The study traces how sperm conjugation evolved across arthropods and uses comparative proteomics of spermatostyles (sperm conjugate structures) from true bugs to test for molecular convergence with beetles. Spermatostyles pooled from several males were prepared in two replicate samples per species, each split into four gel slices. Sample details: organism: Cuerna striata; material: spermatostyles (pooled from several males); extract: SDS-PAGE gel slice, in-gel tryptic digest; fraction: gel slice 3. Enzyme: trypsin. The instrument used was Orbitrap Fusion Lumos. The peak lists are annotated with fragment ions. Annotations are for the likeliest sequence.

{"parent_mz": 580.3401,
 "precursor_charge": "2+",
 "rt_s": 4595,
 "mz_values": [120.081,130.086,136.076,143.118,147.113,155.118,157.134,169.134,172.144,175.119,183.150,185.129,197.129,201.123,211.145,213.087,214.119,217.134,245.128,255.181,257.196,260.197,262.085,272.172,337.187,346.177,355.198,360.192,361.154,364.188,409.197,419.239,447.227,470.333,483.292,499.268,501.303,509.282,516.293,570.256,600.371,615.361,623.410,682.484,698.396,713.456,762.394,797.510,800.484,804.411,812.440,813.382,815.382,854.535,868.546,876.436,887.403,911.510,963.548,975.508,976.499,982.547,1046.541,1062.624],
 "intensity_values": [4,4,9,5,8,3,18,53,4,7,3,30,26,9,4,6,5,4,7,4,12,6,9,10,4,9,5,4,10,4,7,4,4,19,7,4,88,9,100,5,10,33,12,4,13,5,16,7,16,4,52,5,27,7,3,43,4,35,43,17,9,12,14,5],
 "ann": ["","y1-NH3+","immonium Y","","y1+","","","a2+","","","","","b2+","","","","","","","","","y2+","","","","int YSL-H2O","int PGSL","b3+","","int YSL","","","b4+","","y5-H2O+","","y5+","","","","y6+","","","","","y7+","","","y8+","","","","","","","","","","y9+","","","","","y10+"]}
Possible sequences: {"PVYSLVPGSLK": "high"}
PTMs: none | Elemental formula: C55H90N12O15 | Calculated monoisotopic mass: 1158.6649 Da | Bond coverage: 8 of 10 | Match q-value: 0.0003 | From protein: Uncharacterized protein (g.17160, A0A1B6FQJ2) | Precursor neutral mass: 1158.666 Da